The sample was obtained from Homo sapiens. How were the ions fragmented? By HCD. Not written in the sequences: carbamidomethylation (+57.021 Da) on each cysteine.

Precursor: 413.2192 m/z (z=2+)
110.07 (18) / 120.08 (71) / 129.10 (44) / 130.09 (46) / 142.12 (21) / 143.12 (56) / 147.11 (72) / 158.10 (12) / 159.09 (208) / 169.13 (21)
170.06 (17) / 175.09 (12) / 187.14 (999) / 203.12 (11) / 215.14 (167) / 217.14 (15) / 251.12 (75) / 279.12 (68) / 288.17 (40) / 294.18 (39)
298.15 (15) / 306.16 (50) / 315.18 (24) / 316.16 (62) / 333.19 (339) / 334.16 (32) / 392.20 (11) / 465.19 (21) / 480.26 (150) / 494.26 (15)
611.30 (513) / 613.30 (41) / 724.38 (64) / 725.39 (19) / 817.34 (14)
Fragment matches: [(187.14, "a2"), (611.30, "y4"), (333.19, "y2"), (159.09, "imm(W)"), (215.14, "b2"), (480.26, "y3"), (251.12, "internal-MF-28"), (147.11, "y1"), (120.08, "imm(F)"), (279.12, "internal-MF"), (724.38, "y5"), (316.16, "y2-17"), (130.09, "y1-17"), (129.10, "y1-18"), (315.18, "y2-18"), (465.19, "internal-MFW"), (392.20, "internal-LMF")]
Possible sequences:
* TLMFWK	firm
Monoisotopic mass: 824.4255 Da
Error: -2.0 ppm
Backbone bonds with an ion: 5 of 5
Neutral mass: 824.424 Da